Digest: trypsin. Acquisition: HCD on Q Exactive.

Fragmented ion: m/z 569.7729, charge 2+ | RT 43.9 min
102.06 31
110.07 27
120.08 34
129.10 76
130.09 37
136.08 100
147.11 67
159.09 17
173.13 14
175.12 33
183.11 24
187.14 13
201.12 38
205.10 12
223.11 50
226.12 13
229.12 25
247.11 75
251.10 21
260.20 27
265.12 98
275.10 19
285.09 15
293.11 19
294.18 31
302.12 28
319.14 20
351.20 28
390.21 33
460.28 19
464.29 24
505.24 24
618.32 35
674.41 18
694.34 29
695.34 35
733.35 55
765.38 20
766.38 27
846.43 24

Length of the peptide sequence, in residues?
Peptide length = 9 residues.

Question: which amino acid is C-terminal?
It is arginine (R).

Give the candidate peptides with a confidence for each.
EYIDLDTNR 0.99

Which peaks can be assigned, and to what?
m/z 175.12: y1
m/z 390.21: y3
m/z 505.24: y4
m/z 618.32: y5
m/z 733.35: y6
m/z 846.43: y7
m/z 293.11: b2
m/z 275.10: b2-H2O
m/z 102.06: a1
m/z 265.12: a2
m/z 136.08: Imm-Y

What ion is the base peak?
Ion: Imm-Y. m/z: 136.08. Corresponds to the immonium ion of tyrosine.

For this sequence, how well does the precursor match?
The m/z calculates to 569.7724, so the error is +0.9 ppm.

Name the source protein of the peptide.
non-specific serine/threonine protein kinase (gish, A0A0B4KHL4), residues 216 to 224 (shared; other genes: 1).